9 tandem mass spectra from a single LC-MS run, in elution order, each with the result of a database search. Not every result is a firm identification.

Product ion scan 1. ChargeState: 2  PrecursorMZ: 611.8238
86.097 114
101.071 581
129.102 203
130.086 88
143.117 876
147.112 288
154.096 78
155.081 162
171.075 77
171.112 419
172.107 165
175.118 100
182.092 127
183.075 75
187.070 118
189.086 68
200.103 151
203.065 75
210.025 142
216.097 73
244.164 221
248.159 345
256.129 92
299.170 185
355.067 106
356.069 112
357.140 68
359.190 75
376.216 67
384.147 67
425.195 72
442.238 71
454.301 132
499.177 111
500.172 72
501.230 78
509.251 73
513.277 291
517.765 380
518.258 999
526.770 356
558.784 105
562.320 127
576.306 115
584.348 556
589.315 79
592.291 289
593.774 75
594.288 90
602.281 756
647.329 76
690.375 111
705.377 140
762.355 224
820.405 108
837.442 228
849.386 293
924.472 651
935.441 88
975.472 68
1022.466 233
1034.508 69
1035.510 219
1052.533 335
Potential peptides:
  AVQSFQK[Carbamidomethyl]ETK (0.70)
  other (0.30)
Marked peaks: 147.112 y1 | 248.159 y2 | 562.320 y4 | 690.375 y5 | 837.442 y6 | 924.472 y7 | 1052.533 y8 | 526.770 y8^2+ | 576.306 y9^2+ | 171.112 b2 | 299.170 b3 | 129.102 y1-H2O | 130.086 y1-NH3 | 359.190 y3-H2O | 1035.510 y8-NH3 | 517.765 y8-H2O^2+ | 518.258 y8-NH3^2+ | 143.117 a2 | 216.097 QS internal | 101.071 immonium Q

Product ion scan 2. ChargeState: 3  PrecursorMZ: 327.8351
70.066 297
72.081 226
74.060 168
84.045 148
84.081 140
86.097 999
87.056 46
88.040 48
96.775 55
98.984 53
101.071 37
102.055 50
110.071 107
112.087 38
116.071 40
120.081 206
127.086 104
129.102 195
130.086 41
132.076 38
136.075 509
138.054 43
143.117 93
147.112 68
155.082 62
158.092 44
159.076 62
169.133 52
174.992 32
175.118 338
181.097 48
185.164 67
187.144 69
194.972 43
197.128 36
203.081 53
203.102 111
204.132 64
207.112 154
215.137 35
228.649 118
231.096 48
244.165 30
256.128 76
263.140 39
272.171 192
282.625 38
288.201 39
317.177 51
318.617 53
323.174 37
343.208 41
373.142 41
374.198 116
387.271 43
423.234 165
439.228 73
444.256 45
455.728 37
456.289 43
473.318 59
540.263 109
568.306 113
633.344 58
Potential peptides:
  AYNC[Carbamidomethyl]LK[Carbamidomethyl]R (0.75)
  other (0.25)
Marked peaks: 175.118 y1 | 473.318 y3 | 633.344 y4 | 317.177 y4^2+ | 374.198 y5^2+ | 455.728 y6^2+ | 158.092 y1-NH3 | 343.208 y2-NH3 | 456.289 y3-NH3 | 228.649 y3-NH3^2+ | 207.112 a2 | 86.097 immonium L/I | 87.056 immonium N | 112.087 immonium R-NH3 | 136.075 immonium Y

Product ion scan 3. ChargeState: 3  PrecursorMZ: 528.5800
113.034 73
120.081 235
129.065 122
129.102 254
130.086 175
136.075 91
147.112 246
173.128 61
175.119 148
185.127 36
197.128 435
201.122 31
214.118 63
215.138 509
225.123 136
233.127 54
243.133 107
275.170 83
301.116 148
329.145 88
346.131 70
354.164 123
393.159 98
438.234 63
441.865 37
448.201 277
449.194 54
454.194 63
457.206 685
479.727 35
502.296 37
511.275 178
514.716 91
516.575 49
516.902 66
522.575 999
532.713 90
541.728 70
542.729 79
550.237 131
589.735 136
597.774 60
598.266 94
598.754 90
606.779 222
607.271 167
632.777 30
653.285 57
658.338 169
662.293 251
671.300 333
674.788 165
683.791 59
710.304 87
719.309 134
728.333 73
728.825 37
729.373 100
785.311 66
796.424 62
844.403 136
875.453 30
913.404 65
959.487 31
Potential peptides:
  EIELADPFENIGAK with a calcium ion in place of two protons (+37.947 Da); the site is not settled (0.90)
Marked peaks: 147.112 y1 | 275.170 y3 | 502.296 y5 | 875.453 y8 | 438.234 y8^2+ | 514.716 y9^2+ | 550.237 y10^2+ | 606.779 y11^2+ | 671.300 y12^2+ | 243.133 b2 | 129.102 y1-H2O | 130.086 y1-NH3 | 201.122 y2-NH3 | 541.728 y10-NH3^2+ | 597.774 y11-H2O^2+ | 598.266 y11-NH3^2+ | 662.293 y12-H2O^2+ | 225.123 b2-H2O | 354.164 b3-H2O | 215.138 a2 | 522.575 p-H2O^3+ | 129.065 GA internal | 185.127 LA internal | 120.081 immonium F

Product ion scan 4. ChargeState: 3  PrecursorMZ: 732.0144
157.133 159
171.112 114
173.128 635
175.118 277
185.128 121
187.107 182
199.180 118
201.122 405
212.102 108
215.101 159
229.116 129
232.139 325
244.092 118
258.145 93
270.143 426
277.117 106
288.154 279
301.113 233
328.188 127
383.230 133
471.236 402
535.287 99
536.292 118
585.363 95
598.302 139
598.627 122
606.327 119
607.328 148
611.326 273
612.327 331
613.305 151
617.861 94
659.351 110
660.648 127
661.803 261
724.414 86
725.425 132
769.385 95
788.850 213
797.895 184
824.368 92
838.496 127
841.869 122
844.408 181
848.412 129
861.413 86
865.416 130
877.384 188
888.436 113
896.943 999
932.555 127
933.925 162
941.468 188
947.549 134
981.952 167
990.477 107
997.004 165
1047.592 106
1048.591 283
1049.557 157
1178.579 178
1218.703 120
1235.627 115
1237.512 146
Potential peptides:
  DVILATGSDPFVPPGIETDGR with a calcium ion in place of two protons (+37.947 Da) (unlocalised) (0.40)
  other (0.60)
Marked peaks: 175.118 y1 | 232.139 y2 | 844.408 y8 | 941.468 y9 | 471.236 y9^2+ | 841.869 y16^2+ | 877.384 y17^2+ | 933.925 y18^2+ | 990.477 y19^2+ | 660.648 y19^3+ | 215.101 b2 | 328.188 b3 | 981.952 y19-NH3^2+ | 187.107 a2

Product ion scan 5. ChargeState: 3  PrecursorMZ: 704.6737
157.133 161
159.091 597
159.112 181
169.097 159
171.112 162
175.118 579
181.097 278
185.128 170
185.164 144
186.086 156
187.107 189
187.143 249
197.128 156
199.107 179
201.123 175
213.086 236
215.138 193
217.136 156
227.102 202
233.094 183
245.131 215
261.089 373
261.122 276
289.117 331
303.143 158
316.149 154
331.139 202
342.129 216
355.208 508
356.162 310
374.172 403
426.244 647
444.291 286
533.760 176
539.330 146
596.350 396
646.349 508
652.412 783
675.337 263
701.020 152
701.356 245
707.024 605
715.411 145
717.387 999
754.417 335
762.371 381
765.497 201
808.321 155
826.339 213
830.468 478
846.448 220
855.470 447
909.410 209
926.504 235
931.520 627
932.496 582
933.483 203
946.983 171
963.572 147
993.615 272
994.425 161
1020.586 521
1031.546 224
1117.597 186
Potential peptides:
  QSLYSSC[Carbamidomethyl]PAWTIASDGLVR selected as M+1 (0.85)
  other (0.15)
Elemental formula: C92H143N25O30S
Intensity explained: 25%
Marked peaks: 175.118 y1 | 444.291 y4 | 646.349 y6 | 717.387 y7 | 830.468 y8 | 931.520 y9 | 1117.597 y10 | 826.339 b7 | 994.425 b9 | 808.321 b7-H2O | 159.091 immonium W

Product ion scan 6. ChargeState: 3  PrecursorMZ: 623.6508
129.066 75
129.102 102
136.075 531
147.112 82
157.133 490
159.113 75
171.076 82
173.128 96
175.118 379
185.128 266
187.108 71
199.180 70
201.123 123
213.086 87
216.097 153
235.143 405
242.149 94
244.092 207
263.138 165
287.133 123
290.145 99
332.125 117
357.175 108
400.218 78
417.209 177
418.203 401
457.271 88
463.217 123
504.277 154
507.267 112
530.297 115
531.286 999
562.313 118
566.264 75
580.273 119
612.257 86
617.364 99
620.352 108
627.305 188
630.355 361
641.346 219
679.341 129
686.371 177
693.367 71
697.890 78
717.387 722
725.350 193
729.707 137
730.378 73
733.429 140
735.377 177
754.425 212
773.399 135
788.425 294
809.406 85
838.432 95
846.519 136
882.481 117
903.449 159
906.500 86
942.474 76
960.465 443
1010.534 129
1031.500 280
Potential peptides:
  YVS[Formyl]YALLAGDASVLQDR (0.80)
  other (0.20)
Marked peaks: 175.118 y1 | 290.145 y2 | 418.203 y3 | 531.286 y4 | 630.355 y5 | 717.387 y6 | 788.425 y7 | 903.449 y8 | 960.465 y9 | 1031.500 y10 | 263.138 b2 | 725.350 b6 | 838.432 b7 | 235.143 a2 | 129.066 AG internal | 157.133 AL-CO internal | 159.113 SV-CO internal | 185.128 AL internal | 187.108 SV internal | 216.097 QD-CO internal | 242.149 LQ internal | 244.092 QD internal | 357.175 LQD internal | 463.217 S[Formyl]YAL internal | 136.075 immonium Y

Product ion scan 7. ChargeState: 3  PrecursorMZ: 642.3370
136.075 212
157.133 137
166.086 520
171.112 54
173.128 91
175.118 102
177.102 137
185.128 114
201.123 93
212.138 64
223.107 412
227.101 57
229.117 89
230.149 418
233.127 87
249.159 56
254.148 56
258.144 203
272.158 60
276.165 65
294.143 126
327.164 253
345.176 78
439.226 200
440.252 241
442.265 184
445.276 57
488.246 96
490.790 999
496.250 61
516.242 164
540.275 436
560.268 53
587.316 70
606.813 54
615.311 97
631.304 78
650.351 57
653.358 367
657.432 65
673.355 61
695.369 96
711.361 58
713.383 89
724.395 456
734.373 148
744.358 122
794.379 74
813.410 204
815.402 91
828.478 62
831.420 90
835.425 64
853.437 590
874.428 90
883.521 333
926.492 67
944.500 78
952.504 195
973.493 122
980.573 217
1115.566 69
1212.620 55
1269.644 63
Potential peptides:
  [Carbamidomethyl]-SLSLPTGPYVEALTYTR (0.50)
  other (0.50)
Marked peaks: 175.118 y1 | 276.165 y2 | 439.226 y3 | 540.275 y4 | 653.358 y5 | 724.395 y6 | 853.437 y7 | 952.504 y8 | 1115.566 y9 | 1212.620 y10 | 606.813 y10^2+ | 1269.644 y11 | 734.373 y13^2+ | 258.144 b2 | 345.176 b3 | 713.383 b7 | 973.493 b9 | 835.425 y7-H2O | 327.164 b3-H2O | 440.252 b4-H2O | 695.369 b7-H2O | 230.149 a2 | 157.133 AL-CO internal | 173.128 LS-CO internal | 185.128 AL internal | 201.123 LS internal | 229.117 VE internal | 516.242 PTGPY internal | 560.268 PYVEA internal | 615.311 PTGPYV internal | 673.355 PYVEAL internal | 136.075 immonium Y

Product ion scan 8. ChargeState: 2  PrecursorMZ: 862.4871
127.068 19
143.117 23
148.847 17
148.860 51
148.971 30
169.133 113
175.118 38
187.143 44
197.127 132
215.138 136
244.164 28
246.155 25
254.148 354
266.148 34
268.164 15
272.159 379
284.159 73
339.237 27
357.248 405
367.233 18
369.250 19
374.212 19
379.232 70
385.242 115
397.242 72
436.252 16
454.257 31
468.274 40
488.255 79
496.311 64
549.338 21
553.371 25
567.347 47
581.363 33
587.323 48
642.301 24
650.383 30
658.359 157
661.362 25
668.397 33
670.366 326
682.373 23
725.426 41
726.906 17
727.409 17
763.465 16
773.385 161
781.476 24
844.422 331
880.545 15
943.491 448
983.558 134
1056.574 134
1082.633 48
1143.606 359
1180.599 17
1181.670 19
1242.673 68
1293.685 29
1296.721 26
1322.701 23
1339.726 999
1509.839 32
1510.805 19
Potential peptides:
  ITGLPVSIVADAVNQAR (0.99)
Elemental formula: C75H130N22O24
Intensity explained: 86%
Marked peaks: 175.118 y1 | 246.155 y2 | 374.212 y3 | 488.255 y4 | 587.323 y5 | 658.359 y6 | 773.385 y7 | 844.422 y8 | 943.491 y9 | 1056.574 y10 | 1143.606 y11 | 1242.673 y12 | 1339.726 y13 | 670.366 y13^2+ | 726.906 y14^2+ | 1509.839 y15 | 215.138 b2 | 272.159 b3 | 385.242 b4 | 581.363 b6 | 668.397 b7 | 781.476 b8 | 880.545 b9 | 1322.701 y13-NH3 | 661.362 y13-H2O^2+ | 197.127 b2-H2O | 254.148 b3-H2O | 367.233 b4-H2O | 650.383 b7-H2O | 763.465 b8-H2O | 187.143 a2 | 244.164 a3 | 357.248 a4 | 553.371 a6 | 266.148 PVS-H2O internal | 268.164 GLP internal | 284.159 PVS internal | 397.242 LPVS internal | 496.311 PVSIV internal | 567.347 PVSIVA internal | 727.409 y14^2+ M+1

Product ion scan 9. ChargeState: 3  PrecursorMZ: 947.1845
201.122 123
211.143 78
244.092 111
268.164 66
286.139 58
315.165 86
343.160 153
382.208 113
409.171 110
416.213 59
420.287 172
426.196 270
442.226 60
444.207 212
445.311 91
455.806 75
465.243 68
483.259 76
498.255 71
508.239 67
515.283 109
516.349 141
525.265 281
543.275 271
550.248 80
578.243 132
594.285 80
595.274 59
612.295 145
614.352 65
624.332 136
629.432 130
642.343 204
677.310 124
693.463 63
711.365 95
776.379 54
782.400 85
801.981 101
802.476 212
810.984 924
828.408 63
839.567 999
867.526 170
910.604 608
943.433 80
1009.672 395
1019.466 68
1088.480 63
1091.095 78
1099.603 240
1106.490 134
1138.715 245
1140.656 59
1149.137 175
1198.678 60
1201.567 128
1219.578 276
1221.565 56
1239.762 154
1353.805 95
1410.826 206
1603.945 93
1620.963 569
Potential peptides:
  SLGGEVVGEDYLPLGNTEVAPIIAK[Carbamidomethyl]IK (0.65)
  SLGGEVVGEDYLPLGNTEVAPIIAKIK[Carbamidomethyl] (0.05)
  other (0.30)
Marked peaks under the best match: 445.311 y3 | 516.349 y4 | 629.432 y5 | 839.567 y7 | 420.287 y7^2+ | 910.604 y8 | 455.806 y8^2+ | 1009.672 y9 | 1138.715 y10 | 1239.762 y11 | 1353.805 y12 | 1410.826 y13 | 1620.963 y15 | 810.984 y15^2+ | 867.526 y16^2+ | 1099.603 y20^2+ | 1149.137 y21^2+ | 1198.678 y22^2+ | 201.122 b2 | 315.165 b4 | 444.207 b5 | 543.275 b6 | 642.343 b7 | 828.408 b9 | 943.433 b10 | 1106.490 b11 | 1219.578 b12 | 1603.945 y15-NH3 | 801.981 y15-H2O^2+ | 802.476 y15-NH3^2+ | 1091.095 y20-NH3^2+ | 426.196 b5-H2O | 525.265 b6-H2O | 624.332 b7-H2O | 1088.480 b11-H2O | 1201.567 b12-H2O | 416.213 a5 | 515.283 a6 | 614.352 a7 | 211.143 LP internal | 244.092 GGE internal | 268.164 PLG internal | 286.139 GEV internal | 343.160 GGEV internal | 382.208 PLGN internal | 612.295 PLGNTE internal | 693.463 PIIAK[Carbamidomethyl]I internal

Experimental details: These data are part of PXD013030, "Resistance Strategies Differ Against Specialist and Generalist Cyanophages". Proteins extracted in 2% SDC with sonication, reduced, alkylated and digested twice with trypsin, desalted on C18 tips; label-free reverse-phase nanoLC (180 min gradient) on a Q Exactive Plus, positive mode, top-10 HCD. Sample conditions: organism: Synechococcus; treatment: cyanophage infection. enzyme=trypsin. Fragmented by HCD.